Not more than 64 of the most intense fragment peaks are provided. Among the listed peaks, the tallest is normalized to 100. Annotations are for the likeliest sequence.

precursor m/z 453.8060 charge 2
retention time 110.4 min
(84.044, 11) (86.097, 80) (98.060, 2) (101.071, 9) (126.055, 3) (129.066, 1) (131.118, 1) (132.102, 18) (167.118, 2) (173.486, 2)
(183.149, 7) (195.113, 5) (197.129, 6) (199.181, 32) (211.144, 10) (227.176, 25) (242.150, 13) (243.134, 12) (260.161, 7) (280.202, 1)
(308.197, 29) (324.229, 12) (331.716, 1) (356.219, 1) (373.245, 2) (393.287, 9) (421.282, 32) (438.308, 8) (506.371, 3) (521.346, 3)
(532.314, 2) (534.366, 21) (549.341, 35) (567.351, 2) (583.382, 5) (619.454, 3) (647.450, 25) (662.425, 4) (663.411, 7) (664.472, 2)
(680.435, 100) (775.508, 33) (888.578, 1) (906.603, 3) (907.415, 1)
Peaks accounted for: 680.435 y6+, 86.097 immonium L/I, 549.341 internal PPLLQ, 775.508 b7+, 199.181 a2+, 421.282 b4+, 308.197 internal LPP, 227.176 b2+, 647.450 b6+, 534.366 b5+, 132.102 y1+, 242.150 y2-H2O+, 324.229 b3+, 243.134 y2-NH3+, 84.044 immonium Q-NH3, 211.144 internal LP, 393.287 a4+, 101.071 immonium Q, 663.411 y6-NH3+, 260.161 y2+, 183.149 internal LP-CO, 195.113 internal PP, 583.382 y5+, 619.454 a6+, 506.371 a5+, 906.603 prec+, 167.118 internal PP-CO, 373.245 y3+, 356.219 y3-NH3+
Ranking:
1) ILPPLLQL (confidence 0.60)
2) LLPPLLQI (confidence 0.40)
Observed mass: 905.597 Da

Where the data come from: Sample from Homo sapiens. Conditions of this sample: run type: fraction series; strain: SK-N-MC expressing HLA-A*02:01; material: cells; health: Ewing sarcoma; treatment: untreated; extract: HLA class I peptides (bb7.2 immunoprecipitation); fraction: 6. Which protease was used? None; the peptides were measured undigested. For these measurements the instrument was Orbitrap Fusion.